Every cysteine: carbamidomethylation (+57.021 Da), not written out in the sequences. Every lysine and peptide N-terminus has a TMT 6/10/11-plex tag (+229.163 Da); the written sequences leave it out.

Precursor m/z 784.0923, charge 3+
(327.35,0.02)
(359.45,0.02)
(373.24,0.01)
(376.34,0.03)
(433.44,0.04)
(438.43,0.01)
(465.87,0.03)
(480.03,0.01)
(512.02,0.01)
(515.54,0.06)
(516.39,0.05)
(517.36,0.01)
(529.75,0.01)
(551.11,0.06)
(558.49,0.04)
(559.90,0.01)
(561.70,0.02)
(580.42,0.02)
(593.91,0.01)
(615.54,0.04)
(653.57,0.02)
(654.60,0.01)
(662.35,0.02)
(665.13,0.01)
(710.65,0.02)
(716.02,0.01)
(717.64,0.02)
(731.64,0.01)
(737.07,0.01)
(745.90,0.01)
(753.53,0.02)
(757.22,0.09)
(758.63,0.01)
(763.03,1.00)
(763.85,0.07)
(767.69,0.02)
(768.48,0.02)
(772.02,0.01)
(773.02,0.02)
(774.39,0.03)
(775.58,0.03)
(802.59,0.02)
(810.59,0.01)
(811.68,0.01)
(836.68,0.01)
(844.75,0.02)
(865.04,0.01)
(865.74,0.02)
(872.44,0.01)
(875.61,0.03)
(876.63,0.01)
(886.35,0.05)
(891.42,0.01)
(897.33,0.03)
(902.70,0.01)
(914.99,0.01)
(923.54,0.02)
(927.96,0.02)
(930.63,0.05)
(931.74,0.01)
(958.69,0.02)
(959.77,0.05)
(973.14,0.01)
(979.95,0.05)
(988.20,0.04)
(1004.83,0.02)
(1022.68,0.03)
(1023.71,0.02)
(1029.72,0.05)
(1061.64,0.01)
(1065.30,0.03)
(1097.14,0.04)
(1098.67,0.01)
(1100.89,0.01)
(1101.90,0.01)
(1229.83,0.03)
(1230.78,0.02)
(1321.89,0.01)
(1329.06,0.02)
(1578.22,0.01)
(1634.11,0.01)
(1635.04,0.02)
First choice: LSQPFQVAEVFTGHM(+15.99)GK (0.99)
Chemical formula: C101[13C]8H170N24[15N]2O29S | Mass error: -0.3 ppm | Share of listed intensity explained: 22% | Backbone bonds with an ion: 11 of 16 | From protein: ATP synthase F(1) complex catalytic subunit beta, mitochondrial (Atp5f1b, P56480) | Position in protein: 464-480 | Species: Mus musculus | Neutral mass: 2349.255 Da | Specificity: one end was not made by the enzyme | Order not shown by the fragments: L1-Q3, P4-F5, T12-H14
Identified fragments: 376.34: y1+, 433.44: y2+, 551.11: b8++, 558.49: b3+, 615.54: b9++, 802.59: b5+, 875.61: y6+, 876.63: y6+ 13C, 886.35: b14++, 897.33: y14++, 930.63: b6+, 931.74: b6+ 13C, 959.77: b15++, 988.20: b16++, 1022.68: y7+, 1023.71: y7+ 13C, 1029.72: b7+, 1229.83: b9+, 1230.78: b9+ 13C

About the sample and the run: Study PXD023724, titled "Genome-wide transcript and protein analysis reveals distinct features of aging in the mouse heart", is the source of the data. The sample originates from Mus musculus. Recorded for this sample: strain: Diversity Outbred; material: heart; mixed in run: 10 mice of ages 6, 12 and 18 months, both sexes. Proteins were subjected to digestion with trypsin. Spectra were recorded on Orbitrap Fusion using CID fragmentation. MS2 resolution: low (0.5 m/z tolerance).